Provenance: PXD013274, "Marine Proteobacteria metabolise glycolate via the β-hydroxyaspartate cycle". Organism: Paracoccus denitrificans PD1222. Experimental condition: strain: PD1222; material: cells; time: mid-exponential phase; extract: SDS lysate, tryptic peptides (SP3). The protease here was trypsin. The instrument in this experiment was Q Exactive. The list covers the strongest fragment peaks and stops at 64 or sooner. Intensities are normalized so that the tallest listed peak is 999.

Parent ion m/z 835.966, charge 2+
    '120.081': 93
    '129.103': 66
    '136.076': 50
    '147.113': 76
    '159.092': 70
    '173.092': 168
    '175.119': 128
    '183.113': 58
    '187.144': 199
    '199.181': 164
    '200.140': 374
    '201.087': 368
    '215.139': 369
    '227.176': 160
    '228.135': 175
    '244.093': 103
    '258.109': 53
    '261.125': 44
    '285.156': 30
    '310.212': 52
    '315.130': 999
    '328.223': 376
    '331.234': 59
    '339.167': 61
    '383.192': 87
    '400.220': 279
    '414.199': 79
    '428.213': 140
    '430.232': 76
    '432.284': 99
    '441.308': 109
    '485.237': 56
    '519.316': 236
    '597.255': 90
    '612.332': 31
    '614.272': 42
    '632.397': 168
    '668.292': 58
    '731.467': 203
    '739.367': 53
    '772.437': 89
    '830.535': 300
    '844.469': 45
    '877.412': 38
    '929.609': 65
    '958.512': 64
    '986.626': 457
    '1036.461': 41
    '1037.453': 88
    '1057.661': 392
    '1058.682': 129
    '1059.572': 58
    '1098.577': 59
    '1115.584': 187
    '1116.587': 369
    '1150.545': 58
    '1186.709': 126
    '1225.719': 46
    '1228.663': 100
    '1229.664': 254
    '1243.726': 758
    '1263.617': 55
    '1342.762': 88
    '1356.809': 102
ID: AENIGEAGVVVISTAIK [0.90]
Explained intensity: 61%
Backbone bonds with an ion: 14 of 16
Protein: UDP-N-acetylmuramate--L-alanine ligase (murC, A1BAL4)
Protein positions: 65-81
Organism: Paracoccus denitrificans
Neutral mass: 1669.917 Da
Fragment matches: b3 at 315.130; y13 at 1243.726; y10 at 986.626; y11 at 1057.661; int(NI-CO) at 200.140; b2 at 201.087; y8 at 830.535; a4 at 400.220; y5 at 519.316; y7 at 731.467; int(NI) at 228.135; a2 at 173.092; y6 at 632.397; b4 at 428.213; y12 at 1186.709; int(EN) at 244.093; y14 at 1356.809; y4 at 432.284; b6-NH3 at 597.255; int(ENIG) at 414.199; y1 at 147.113; y1-H2O at 129.103; y9 at 929.609; y3 at 331.234; b7-NH3 at 668.292; b5 at 485.237; int(GEA) at 258.109; y13-H2O at 1225.719; int(NIG) at 285.156
Probable second peptide in the scan: TILILGTNAGQADLIR (2+), giving y1 at 175.119; b2 at 215.139; b3 at 328.223; b4 at 441.308; y7 at 772.437; y11 at 1115.584; y12 at 1228.663